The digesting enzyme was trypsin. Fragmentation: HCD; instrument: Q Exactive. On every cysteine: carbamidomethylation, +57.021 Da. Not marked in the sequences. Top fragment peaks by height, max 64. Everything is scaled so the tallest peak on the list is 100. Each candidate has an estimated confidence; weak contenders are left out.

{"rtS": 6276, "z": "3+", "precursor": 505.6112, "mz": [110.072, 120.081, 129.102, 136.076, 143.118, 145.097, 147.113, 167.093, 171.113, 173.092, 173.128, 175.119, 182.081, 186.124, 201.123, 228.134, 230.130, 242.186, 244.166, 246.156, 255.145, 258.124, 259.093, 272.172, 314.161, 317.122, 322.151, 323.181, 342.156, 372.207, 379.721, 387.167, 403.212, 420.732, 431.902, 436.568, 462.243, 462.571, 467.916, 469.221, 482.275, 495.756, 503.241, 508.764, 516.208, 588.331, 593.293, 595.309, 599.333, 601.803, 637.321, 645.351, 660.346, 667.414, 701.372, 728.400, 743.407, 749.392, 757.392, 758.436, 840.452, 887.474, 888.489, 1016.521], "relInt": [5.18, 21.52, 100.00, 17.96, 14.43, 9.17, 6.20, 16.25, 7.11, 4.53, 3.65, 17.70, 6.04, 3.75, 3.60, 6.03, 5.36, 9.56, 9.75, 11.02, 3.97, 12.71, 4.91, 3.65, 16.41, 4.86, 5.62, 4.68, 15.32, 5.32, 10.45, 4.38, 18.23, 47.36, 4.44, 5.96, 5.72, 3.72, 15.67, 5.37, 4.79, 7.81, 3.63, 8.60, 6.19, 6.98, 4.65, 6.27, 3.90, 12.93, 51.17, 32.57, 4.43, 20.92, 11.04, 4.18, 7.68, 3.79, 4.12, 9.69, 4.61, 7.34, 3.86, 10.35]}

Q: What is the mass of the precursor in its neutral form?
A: Subtract 1.00728 from the m/z and multiply the result by 3: 1513.812 Da.

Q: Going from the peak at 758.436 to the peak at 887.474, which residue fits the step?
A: Delta = 129.038; match: glutamate (E) (residue mass 129.043).

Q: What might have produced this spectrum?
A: LKAWEEIGGKPMR
Match probability: 98%

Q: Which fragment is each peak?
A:
- y1, 175.119
- IGG internal, 228.134
- b2, 242.186
- y6^2, 323.181
- y7^2, 379.721
- AWE internal, 387.167
- y3, 403.212
- y12^3, 467.916
- b4-17, 482.275
- y9^2, 508.764
- AWEE internal, 516.208
- y5, 588.331
- y10-17^2, 593.293
- y10^2, 601.803
- y11^2, 637.321
- y6, 645.351
- y12^2, 701.372
- b6, 757.392
- y7, 758.436
- y8, 887.474
- y9, 1016.521